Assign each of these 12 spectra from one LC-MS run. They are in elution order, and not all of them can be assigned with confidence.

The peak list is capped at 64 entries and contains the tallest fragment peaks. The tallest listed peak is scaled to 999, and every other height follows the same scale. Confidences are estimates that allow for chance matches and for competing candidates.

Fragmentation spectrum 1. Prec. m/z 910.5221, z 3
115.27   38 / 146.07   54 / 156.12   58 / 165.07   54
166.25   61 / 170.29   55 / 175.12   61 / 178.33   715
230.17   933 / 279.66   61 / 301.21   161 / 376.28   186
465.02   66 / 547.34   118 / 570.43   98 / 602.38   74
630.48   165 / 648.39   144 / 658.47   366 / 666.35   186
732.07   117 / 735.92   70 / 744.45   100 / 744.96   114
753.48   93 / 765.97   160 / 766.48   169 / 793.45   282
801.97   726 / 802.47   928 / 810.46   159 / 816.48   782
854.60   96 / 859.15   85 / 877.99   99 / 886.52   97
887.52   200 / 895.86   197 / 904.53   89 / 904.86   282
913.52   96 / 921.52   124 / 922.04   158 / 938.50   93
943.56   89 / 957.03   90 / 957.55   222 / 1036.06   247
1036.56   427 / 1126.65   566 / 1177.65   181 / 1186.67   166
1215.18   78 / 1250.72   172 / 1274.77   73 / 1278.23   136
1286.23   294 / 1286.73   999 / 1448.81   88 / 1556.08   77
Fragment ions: [(376.28, "y1 +K(tmt)"), (547.34, "y3 +GN"), (648.39, "y4 +T"), (816.48, "y6 +PA"), (887.52, "y7 +A"), (1126.65, "y10 +PAA"), (1036.06, "y18(2+)"), (301.21, "b1 +(tmt)-A"), (658.47, "b2 +K(tmt)"), (854.60, "b4 +PV"), (602.38, "b6(2+) +WY"), (1274.77, "b7 +A"), (744.45, "b9(2+) +GR"), (801.97, "b10(2+) +D"), (921.52, "b13(2+) +PAA"), (957.03, "b14(2+) +A"), (735.92, "b9-NH3(2+)"), (793.45, "b10-NH3(2+)"), (630.48, "a2"), (230.17, "cleaved tag"), (744.96, "b9(2+) isotope"), (802.47, "b10(2+) isotope"), (1036.56, "y18(2+) isotope")]
Assignment: (tmt)-AK(tmt)PVWYAGRDPAAAPATGNK(tmt) via the M+1 peak (very high)
Intensity explained: 54%
Protein match: 2-oxoglutarate dehydrogenase complex component E1 (OGDH, Q02218)
Residues whose order the peaks leave open: P3-V4, W5-Y6, G8-R9, P11-A13, P15-A16, G18-N19

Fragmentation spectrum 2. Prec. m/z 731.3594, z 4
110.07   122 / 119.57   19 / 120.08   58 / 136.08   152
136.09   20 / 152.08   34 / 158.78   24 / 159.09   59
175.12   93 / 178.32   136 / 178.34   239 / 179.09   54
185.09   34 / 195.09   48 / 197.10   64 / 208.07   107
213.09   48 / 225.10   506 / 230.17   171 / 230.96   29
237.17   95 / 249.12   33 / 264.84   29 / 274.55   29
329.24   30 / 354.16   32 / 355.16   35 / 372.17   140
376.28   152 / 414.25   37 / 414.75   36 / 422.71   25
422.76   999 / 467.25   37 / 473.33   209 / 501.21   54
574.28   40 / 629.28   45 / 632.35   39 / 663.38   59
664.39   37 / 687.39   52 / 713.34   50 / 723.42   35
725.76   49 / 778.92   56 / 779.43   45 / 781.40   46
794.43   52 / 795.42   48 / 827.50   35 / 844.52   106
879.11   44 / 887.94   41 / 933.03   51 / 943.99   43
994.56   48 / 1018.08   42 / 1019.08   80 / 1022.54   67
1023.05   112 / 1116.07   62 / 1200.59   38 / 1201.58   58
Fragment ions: [(175.12, "y1 +R"), (844.52, "y5"), (422.76, "y5(2+)"), (225.10, "b2 +SH"), (372.17, "b3 +F"), (501.21, "b4 +E"), (629.28, "b5 +Q"), (827.50, "y5-NH3"), (414.25, "y5-NH3(2+)"), (354.16, "b3-H2O"), (197.10, "a2"), (185.09, "int. DP-CO"), (213.09, "int. DP"), (110.07, "imm H"), (120.08, "imm F"), (159.09, "imm W"), (230.17, "cleaved tag")]
Assignment: SHFEQWGTLTDC(cam)VVM(ox)RDPNTK(tmt)R (high)
Precursor error: -1.0 ppm
Intensity explained: 48%
Residues whose order the peaks leave open: S1-H2, W6-D17, P18-K21

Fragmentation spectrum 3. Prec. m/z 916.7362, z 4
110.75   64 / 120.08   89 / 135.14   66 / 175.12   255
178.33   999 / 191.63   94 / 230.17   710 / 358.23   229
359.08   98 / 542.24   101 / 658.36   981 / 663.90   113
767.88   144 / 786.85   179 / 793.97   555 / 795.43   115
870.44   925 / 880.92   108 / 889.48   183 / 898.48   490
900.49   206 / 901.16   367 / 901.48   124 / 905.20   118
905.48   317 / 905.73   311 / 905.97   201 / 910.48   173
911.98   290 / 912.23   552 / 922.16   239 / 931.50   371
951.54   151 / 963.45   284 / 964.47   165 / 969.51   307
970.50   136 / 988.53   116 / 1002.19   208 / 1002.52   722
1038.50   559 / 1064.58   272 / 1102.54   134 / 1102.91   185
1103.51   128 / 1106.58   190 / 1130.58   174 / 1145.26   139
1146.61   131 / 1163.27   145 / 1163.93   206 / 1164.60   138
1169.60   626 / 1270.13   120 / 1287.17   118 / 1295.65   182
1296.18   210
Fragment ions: [(175.12, "y1 +R"), (658.36, "y7"), (870.44, "y9 +PD"), (969.51, "y10 +V"), (663.90, "y11(2+) +K(tmt)"), (793.97, "y13(2+) +FL"), (951.54, "y16(2+) +SLD"), (1064.58, "y18(2+) +PE"), (900.49, "y23(3+)"), (358.23, "b1 +(tmt)-Q"), (963.45, "b7"), (767.88, "b12(2+)"), (880.92, "b14(2+) +PE"), (1038.50, "b17(2+) +SLD"), (898.48, "b20(3+) +FLK(tmt)"), (931.50, "b21(3+) +V"), (1002.19, "b23(3+) +PD"), (1163.27, "b29(3+)"), (1106.58, "y19-NH3(2+)"), (1102.54, "b8-NH3"), (1103.51, "b18-NH3(2+)"), (911.98, "p-NH3(4+)"), (542.24, "int. PESLD"), (120.08, "imm F"), (230.17, "cleaved tag"), (912.23, "p-NH3(4+) isotope"), (1002.52, "b23(3+) isotope")]
Assignment: (tmt)-QQSTSSDRVSQTPESLDFLK(tmt)VPDQGAAGVR via the M+2 peak (high)
Intensity explained: 59%
Protein match: Unconventional myosin-Ie (MYO1E, Q12965)
Residues whose order the peaks leave open: Q2-D7, R8-T12, P13-E14, S15-D17, F18-L19, P22-D23, Q24-V29

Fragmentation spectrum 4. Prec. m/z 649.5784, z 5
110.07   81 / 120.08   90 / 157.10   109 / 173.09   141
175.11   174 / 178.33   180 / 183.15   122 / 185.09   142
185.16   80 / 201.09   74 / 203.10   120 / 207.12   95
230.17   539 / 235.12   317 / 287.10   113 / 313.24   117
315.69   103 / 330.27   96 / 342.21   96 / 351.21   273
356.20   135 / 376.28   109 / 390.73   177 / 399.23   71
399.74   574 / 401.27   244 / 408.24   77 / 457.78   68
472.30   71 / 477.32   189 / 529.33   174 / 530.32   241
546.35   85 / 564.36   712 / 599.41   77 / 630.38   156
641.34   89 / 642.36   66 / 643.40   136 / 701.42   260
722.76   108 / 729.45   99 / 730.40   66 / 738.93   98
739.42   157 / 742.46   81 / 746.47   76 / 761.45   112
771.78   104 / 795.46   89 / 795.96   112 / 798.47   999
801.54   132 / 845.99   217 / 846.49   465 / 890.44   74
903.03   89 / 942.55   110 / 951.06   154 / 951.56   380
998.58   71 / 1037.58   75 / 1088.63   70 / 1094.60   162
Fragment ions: [(376.28, "y1 +K(tmt)"), (477.32, "y2 +T"), (564.36, "y3 +S"), (701.42, "y4 +H"), (351.21, "y4(2+)"), (798.47, "y5 +P"), (399.74, "y5(2+)"), (998.58, "y7 +SI"), (722.76, "y18(3+)"), (771.78, "y19(3+) +F"), (203.10, "b2 +TT"), (903.03, "b14(2+)"), (546.35, "y3-H2O"), (342.21, "y4-H2O(2+)"), (390.73, "y5-H2O(2+)"), (185.09, "b2-H2O"), (175.11, "a2"), (207.12, "int. PH-CO"), (235.12, "int. PH"), (529.33, "int. GNK(tmt)"), (599.41, "int. GALK(tmt)"), (630.38, "int. TGNK(tmt)"), (110.07, "imm H"), (120.08, "imm F"), (230.17, "cleaved tag")]
Assignment: TTTGNK(tmt)VFGALK(tmt)GAVDGGLSIPHSTK(tmt) (high)
Precursor error: -1.2 ppm
Intensity explained: 53%
Protein match: Large ribosomal subunit protein uL18 (RPL5, P46777)
Residues whose order the peaks leave open: T3-V7, G9-A14, V15-L19, S20-I21

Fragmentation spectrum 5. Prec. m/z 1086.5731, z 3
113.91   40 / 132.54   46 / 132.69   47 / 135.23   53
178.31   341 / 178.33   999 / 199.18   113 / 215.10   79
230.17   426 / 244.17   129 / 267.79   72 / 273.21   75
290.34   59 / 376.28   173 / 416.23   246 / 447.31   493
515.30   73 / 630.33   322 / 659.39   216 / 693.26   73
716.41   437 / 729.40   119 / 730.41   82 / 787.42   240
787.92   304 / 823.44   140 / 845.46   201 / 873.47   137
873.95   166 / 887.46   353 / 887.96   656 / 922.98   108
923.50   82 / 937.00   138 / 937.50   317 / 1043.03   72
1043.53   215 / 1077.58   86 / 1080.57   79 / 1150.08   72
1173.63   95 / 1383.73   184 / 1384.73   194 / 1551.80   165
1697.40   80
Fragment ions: [(376.28, "y1 +K(tmt)"), (447.31, "y2 +A"), (659.39, "y4 +PD"), (716.41, "y5 +G"), (845.46, "y6 +E"), (1383.73, "y11"), (416.23, "b2 +(tmt)-AD"), (515.30, "b3 +V"), (630.33, "b4 +D"), (729.40, "b5 +V"), (873.47, "b7 +SG"), (787.42, "b11(2+)"), (887.46, "b13(2+) +AE"), (937.00, "b14(2+) +V"), (1043.03, "b16(2+) +PD"), (273.21, "a1"), (230.17, "cleaved tag"), (787.92, "b11(2+) isotope"), (887.96, "b13(2+) isotope"), (937.50, "b14(2+) isotope"), (1043.53, "b16(2+) isotope"), (1384.73, "y11 isotope")]
Assignment: (tmt)-ADVDVSGPK(tmt)MDAEVPDVNIEGPDAK(tmt) via the M+2 peak (very high)
Intensity explained: 64%
Protein match: Neuroblast differentiation-associated protein AHNAK (AHNAK, Q09666)
Residues whose order the peaks leave open: A1-D2, S6-G7, P8-D11, A12-E13, P15-D16, V17-I19, P22-D23

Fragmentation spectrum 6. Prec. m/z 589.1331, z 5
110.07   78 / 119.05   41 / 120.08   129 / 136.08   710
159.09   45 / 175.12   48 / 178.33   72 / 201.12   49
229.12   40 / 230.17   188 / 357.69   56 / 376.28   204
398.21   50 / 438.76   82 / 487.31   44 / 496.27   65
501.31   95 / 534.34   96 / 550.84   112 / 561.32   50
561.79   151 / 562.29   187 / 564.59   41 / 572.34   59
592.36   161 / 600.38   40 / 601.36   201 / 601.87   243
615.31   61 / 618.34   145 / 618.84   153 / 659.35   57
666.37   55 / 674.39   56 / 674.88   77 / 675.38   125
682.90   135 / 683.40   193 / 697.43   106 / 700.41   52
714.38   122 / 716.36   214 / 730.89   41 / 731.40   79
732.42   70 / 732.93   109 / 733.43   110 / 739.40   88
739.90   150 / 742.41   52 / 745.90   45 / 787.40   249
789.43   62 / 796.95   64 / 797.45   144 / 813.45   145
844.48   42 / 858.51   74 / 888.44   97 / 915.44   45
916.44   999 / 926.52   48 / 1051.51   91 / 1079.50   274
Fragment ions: [(175.12, "y1 +R"), (438.76, "y6(2+)"), (496.27, "y7(2+) +D"), (561.79, "y8(2+) +M"), (618.34, "y9(2+) +L"), (674.88, "y10(2+) +L"), (739.40, "y11(2+) +E"), (501.31, "b5(2+)"), (550.84, "b6(2+) +V"), (601.36, "b7(2+) +T"), (682.90, "b8(2+) +Y"), (732.42, "b9(2+) +V"), (796.95, "b10(2+) +E"), (666.37, "y10-NH3(2+)"), (592.36, "b7-H2O(2+)"), (136.08, "imm Y"), (230.17, "cleaved tag"), (562.29, "y8(2+) isotope"), (601.87, "b7(2+) isotope"), (618.84, "y9(2+) isotope"), (675.38, "y10(2+) isotope"), (683.40, "b8(2+) isotope"), (739.90, "y11(2+) isotope"), (797.45, "b10(2+) isotope")]
Assignment: (tmt)-EK(tmt)VGEVTYVELLMDAEGK(tmt)SR via the M+1 peak (very high)
Intensity explained: 46%
Protein match: Heterogeneous nuclear ribonucleoprotein M (HNRNPM, P52272)
Residues whose order the peaks leave open: E1-E5, A15-S19

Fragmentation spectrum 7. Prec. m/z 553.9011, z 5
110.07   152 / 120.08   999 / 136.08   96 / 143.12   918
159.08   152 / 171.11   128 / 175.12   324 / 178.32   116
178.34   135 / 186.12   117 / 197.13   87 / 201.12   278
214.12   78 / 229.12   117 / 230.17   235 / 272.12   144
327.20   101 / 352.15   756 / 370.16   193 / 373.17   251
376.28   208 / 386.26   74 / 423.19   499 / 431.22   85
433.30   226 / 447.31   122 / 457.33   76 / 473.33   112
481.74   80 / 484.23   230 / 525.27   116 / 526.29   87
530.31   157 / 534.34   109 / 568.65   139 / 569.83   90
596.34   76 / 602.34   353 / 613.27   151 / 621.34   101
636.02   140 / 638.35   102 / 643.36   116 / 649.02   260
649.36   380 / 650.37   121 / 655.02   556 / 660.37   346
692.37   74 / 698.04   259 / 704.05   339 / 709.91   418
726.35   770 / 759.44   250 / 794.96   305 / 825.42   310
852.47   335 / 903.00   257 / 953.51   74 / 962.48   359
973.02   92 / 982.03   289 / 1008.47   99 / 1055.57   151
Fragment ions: [(175.12, "y1 +R"), (484.23, "y4 +GHD"), (613.27, "y5 +E"), (726.35, "y6 +L"), (825.42, "y7 +V"), (962.48, "y8 +H"), (481.74, "y8(2+)"), (660.37, "y9(2+) +K(tmt)"), (709.91, "y10(2+) +V"), (759.44, "y11(2+) +V"), (794.96, "y12(2+) +A"), (530.31, "y12(3+)"), (852.47, "y13(2+) +D"), (568.65, "y13(3+)"), (903.00, "y14(2+) +T"), (602.34, "y14(3+)"), (953.51, "y15(2+) +T"), (636.02, "y15(3+)"), (982.03, "y16(2+) +G"), (655.02, "y16(3+)"), (1055.57, "y17(2+) +F"), (704.05, "y17(3+)"), (171.11, "b2 +GI"), (973.02, "y16-H2O(2+)"), (525.27, "b6-H2O"), (638.35, "b7-H2O"), (143.12, "a2"), (159.08, "int. TG"), (201.12, "int. DL-CO"), (229.12, "int. DL"), (272.12, "int. GVD"), (373.17, "int. TGVD"), (457.33, "int. VK(tmt)"), (110.07, "imm H"), (120.08, "imm F"), (230.17, "cleaved tag")]
Assignment: GITGVDLFGTTDAVVK(tmt)HVLEGHDR (very high)
Precursor error: -0.7 ppm
Intensity explained: 68%
Protein match: Coatomer subunit alpha (COPA, P53621)
Residues whose order the peaks leave open: G1-I2, T3-L7, G21-D23

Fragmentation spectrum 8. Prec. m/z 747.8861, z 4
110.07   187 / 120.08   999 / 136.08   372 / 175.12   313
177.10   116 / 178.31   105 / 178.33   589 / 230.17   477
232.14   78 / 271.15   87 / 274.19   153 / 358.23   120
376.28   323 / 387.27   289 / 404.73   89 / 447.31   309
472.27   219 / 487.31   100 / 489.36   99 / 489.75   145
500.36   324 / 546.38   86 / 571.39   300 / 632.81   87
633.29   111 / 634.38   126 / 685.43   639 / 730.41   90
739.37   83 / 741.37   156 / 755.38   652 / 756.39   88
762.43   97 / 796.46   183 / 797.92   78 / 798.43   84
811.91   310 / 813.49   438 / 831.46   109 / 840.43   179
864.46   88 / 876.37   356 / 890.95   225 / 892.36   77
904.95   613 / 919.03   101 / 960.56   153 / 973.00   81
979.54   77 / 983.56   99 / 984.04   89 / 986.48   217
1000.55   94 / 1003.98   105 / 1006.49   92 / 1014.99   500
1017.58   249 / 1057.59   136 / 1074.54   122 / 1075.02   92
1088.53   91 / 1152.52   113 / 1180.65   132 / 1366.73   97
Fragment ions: [(175.12, "y1 +R"), (274.19, "y2 +V"), (387.27, "y3 +I"), (500.36, "y4 +L"), (571.39, "y5 +A"), (685.43, "y6 +N"), (813.49, "y7 +Q"), (960.56, "y8 +F"), (1017.58, "y9 +G"), (1180.65, "y10 +Y"), (919.03, "y14(2+)"), (358.23, "b1 +(tmt)-Q"), (472.27, "b2 +N"), (876.37, "b5 +C(cam)DQ(deam)"), (755.38, "b8(2+) +FEK(tmt)"), (811.91, "b9(2+) +L"), (840.43, "b10(2+) +G"), (904.95, "b11(2+) +E"), (986.48, "b12(2+) +Y"), (1014.99, "b13(2+) +G"), (1088.53, "b14(2+) +F"), (796.46, "y7-NH3"), (1000.55, "y9-NH3"), (1006.49, "b13-NH3(2+)"), (487.31, "int. EK(tmt)"), (634.38, "int. FEK(tmt)"), (120.08, "imm F"), (136.08, "imm Y"), (230.17, "cleaved tag")]
Assignment: (tmt)-QNC(cam)DQ(deam)FEK(tmt)LGEYGFQNALIVR (low); or (tmt)-QN(deam)C(cam)DQFEK(tmt)LGEYGFQNALIVR (very low)
Protein match: Albumin (ALB, P02769)

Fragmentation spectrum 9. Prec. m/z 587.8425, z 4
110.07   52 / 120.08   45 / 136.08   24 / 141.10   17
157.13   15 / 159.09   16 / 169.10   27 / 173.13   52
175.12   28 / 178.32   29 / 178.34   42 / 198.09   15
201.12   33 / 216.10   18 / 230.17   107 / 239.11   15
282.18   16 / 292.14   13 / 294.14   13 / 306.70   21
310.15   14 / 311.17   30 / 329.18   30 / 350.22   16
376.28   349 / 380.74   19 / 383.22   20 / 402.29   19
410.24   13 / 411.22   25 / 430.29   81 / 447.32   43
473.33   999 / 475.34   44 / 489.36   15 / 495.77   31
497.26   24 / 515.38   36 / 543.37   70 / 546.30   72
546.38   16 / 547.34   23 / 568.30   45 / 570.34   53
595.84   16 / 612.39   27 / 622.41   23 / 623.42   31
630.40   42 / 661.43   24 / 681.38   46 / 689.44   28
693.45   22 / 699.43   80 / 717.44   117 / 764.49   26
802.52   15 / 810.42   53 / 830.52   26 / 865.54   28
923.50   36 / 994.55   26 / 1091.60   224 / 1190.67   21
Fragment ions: [(175.12, "y1 +R"), (383.22, "y3 +AH"), (497.26, "y4 +N"), (568.30, "y5 +A"), (681.38, "y6 +I"), (810.42, "y7 +E"), (923.50, "y8 +L"), (994.55, "y9 +A"), (1091.60, "y10 +P"), (546.30, "y10(2+)"), (1190.67, "y11 +V"), (595.84, "y11(2+)"), (430.29, "b1 +(tmt)-K(lac)"), (543.37, "b2 +I"), (630.40, "b3 +S"), (717.44, "b4 +S"), (830.52, "b5 +I"), (612.39, "b3-H2O"), (306.70, "b3-H2O(2+)"), (699.43, "b4-H2O"), (350.22, "b4-H2O(2+)"), (402.29, "a1"), (515.38, "a2"), (689.44, "a4"), (802.52, "a5"), (282.18, "int. PAL"), (311.17, "int. SIQ-H2O"), (329.18, "int. SIQ"), (411.22, "int. PALE"), (110.07, "imm H"), (230.17, "cleaved tag")]
Assignment: (tmt)-K(lac)ISSIQSIVPALEIANAHR (moderate)

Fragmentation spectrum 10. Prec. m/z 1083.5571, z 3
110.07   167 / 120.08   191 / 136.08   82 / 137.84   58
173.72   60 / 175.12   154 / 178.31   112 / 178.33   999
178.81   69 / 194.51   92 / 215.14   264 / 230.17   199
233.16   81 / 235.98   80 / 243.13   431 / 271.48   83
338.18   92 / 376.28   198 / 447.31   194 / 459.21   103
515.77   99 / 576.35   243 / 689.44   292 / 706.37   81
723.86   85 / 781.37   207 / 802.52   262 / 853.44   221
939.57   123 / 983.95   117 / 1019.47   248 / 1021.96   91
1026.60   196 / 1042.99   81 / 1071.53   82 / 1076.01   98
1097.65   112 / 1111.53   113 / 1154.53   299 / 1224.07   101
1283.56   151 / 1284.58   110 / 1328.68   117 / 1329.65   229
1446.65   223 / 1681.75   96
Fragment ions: [(376.28, "y1 +K(tmt)"), (447.31, "y2 +A"), (576.35, "y3 +E"), (689.44, "y4 +I"), (802.52, "y5 +L"), (939.57, "y6 +H"), (1026.60, "y7 +S"), (1097.65, "y8 +A"), (515.77, "b7(2+)"), (723.86, "b11(2+)"), (781.37, "b12(2+) +D"), (983.95, "b15(2+) +EEF"), (1019.47, "b16(2+) +A"), (1076.01, "b17(2+) +L"), (1111.53, "b18(2+) +A"), (338.18, "int. SHL"), (110.07, "imm H"), (120.08, "imm F"), (230.17, "cleaved tag")]
Assignment: (tmt)-LSDVDRDGMLDDEEFALASHLIEAK(tmt) via the M+1 peak (very high)
Intensity explained: 42%
Protein match: EH domain-containing protein 2 (EHD2, Q9NZN4)
Residues whose order the peaks leave open: L1-D7, G8-D11, E13-F15

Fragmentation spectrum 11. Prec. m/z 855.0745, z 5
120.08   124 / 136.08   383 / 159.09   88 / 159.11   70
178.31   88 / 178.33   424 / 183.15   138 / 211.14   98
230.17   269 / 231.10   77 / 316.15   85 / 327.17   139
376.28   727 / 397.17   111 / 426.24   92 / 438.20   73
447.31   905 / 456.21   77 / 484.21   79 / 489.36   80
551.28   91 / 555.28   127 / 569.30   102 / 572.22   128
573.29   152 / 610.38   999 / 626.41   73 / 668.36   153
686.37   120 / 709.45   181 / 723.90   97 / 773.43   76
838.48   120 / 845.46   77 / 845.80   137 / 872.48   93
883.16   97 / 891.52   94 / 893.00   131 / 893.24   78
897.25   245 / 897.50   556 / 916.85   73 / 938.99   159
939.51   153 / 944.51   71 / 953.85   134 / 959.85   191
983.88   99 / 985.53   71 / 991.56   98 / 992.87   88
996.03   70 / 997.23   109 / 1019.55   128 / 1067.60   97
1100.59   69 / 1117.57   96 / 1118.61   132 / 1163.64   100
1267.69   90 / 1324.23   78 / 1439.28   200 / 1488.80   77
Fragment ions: [(376.28, "y1 +K(tmt)"), (447.31, "y2 +A"), (610.38, "y3 +Y"), (709.45, "y4 +V"), (838.48, "y5 +E"), (1067.60, "y15(2+)"), (891.52, "y20(3+)"), (997.23, "y23(3+) +SET"), (1163.64, "y28(3+)"), (573.29, "b6"), (686.37, "b7 +I"), (327.17, "b4-H2O"), (426.24, "b5-H2O"), (555.28, "b6-H2O"), (668.36, "b7-H2O"), (183.15, "int. IP-CO"), (211.14, "int. IP"), (231.10, "int. ET"), (316.15, "int. SVE"), (397.17, "int. PPSD"), (484.21, "int. PPSDS"), (136.08, "imm Y"), (230.17, "cleaved tag")]
Assignment: TGVSVEIPPSDSISETVILRGEPEK(tmt)LGQALTEVYAK(tmt) (high)
Precursor error: +0.2 ppm
Intensity explained: 51%
Protein match: Vigilin (HDLBP, Q00341)
Residues whose order the peaks leave open: T1-E6, P9-I13, S14-T16, V17-G21, E22-T31

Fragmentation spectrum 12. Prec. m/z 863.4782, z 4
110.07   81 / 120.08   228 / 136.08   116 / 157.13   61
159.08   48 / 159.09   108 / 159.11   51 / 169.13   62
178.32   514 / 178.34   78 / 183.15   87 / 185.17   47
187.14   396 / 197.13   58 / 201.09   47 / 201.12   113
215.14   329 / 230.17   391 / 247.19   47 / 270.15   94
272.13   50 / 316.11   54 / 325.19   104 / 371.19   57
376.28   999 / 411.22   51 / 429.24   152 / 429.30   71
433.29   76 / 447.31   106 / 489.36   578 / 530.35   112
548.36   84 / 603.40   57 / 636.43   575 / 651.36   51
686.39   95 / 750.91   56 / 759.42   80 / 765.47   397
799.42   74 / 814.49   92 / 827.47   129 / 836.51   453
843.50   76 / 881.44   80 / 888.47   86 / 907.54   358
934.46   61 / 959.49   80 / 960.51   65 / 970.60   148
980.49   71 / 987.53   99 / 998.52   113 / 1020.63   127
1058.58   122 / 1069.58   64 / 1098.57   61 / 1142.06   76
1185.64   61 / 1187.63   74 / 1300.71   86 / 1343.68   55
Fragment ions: [(376.28, "y1 +K(tmt)"), (489.36, "y2 +L"), (636.43, "y3 +F"), (765.47, "y4 +E"), (836.51, "y5 +A"), (907.54, "y6 +A"), (1020.63, "y7 +L"), (215.14, "b2 +TL"), (429.24, "b4 +VD"), (970.60, "b7 +IAK(tmt)"), (686.39, "b11(2+)"), (750.91, "b12(2+) +E"), (197.13, "b2-H2O"), (411.22, "b4-H2O"), (187.14, "a2"), (159.08, "int. GT"), (201.09, "int. AE"), (201.12, "int. VT"), (272.13, "int. VGD"), (316.11, "int. DAE"), (429.30, "int. AK(tmt)"), (120.08, "imm F"), (230.17, "cleaved tag")]
Assignment: TLVDIAK(tmt)SQDAEVGDGTTSVTLLAAEFLK(tmt) (high)
Precursor error: -2.1 ppm
Intensity explained: 61%
Protein match: T-complex protein 1 subunit eta (CCT7, Q99832)
Residues whose order the peaks leave open: T1-L2, V3-D4, I5-K7, S8-A11, V13-L22

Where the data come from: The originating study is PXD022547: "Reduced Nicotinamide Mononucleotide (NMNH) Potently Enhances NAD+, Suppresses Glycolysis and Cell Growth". Taxon: Homo sapiens. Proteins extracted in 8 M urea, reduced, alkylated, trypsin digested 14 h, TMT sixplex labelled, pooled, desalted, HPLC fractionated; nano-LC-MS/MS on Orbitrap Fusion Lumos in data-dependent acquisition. Enzymatic digestion was performed using trypsin. Spectra were recorded on Orbitrap Fusion Lumos using HCD fragmentation.